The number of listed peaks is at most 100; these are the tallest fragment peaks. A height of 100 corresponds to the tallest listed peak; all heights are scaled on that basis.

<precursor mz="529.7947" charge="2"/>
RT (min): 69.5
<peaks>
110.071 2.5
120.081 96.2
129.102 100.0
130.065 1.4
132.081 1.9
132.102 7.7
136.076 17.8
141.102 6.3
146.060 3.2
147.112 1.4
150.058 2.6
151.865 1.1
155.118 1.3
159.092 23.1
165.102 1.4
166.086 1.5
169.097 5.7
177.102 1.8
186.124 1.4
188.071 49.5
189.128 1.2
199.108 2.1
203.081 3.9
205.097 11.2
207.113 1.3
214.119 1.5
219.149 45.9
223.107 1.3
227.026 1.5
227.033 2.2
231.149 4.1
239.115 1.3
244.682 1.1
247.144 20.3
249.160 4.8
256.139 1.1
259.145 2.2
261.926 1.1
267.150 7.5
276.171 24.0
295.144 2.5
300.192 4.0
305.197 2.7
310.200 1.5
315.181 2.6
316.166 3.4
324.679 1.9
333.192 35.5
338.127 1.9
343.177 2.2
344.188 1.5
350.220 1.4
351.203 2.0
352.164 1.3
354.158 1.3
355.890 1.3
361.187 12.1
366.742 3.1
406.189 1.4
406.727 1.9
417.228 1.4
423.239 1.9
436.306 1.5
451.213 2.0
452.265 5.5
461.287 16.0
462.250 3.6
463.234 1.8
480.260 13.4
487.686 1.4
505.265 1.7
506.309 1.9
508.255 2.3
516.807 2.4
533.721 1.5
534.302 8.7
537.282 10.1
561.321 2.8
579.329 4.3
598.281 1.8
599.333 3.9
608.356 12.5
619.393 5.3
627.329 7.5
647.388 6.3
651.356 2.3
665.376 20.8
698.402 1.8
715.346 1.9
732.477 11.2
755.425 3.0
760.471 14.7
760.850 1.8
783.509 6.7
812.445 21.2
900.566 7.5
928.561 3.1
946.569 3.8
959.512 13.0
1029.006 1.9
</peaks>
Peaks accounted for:
205.097 → y1 +W
333.192 → y2 +K
480.260 → y3 +F
537.282 → y4 +G
665.376 → y5 +K
812.445 → y6 +F
406.727 → y6^2
959.512 → y7 +F
247.144 → b2 +VF
579.329 → b5 +FKG
315.181 → y2-H2O
316.166 → y2-NH3
462.250 → y3-H2O
463.234 → y3-NH3
324.679 → y5-NH3^2
561.321 → b5-H2O
219.149 → a2
186.124 → int KG
267.150 → int FF-CO
276.171 → int FK
295.144 → int FF
423.239 → int FFK
461.287 → int KGFK
120.081 → F immonium
159.092 → W immonium
Putative IDs:
- VFFKGFKW (99%)
Chemical formula: C57H75N11O9
Precursor mass error: -0.1 ppm
Intensity explained: 49%
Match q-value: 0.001
Protein match: NADH dehydrogenase [ubiquinone] 1 beta subcomplex subunit 3 (NDUFB3, O43676)
Location: 66-73
Organism: Homo sapiens
Precursor neutral mass: 1057.575 Da
Order not fixed by the main ion series: none
Likely interfering peptide: IYTRLLPAL (2+, m/z 530.33): y1 132.102, y3 300.192, b4 534.302, b5 647.388, b6 760.471, y7 783.509, b8 928.561, y8 946.569

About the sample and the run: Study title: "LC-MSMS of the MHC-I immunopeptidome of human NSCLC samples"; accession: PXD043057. Sampled organism(s): Homo sapiens. Experimental condition: material: lung tumor tissue; clinical group: non-small cell lung carcinoma; extract: MHC class I immunoprecipitation (W6/32), eluted peptides. There was no protease digestion in this experiment. For these measurements the instrument was orbitrap.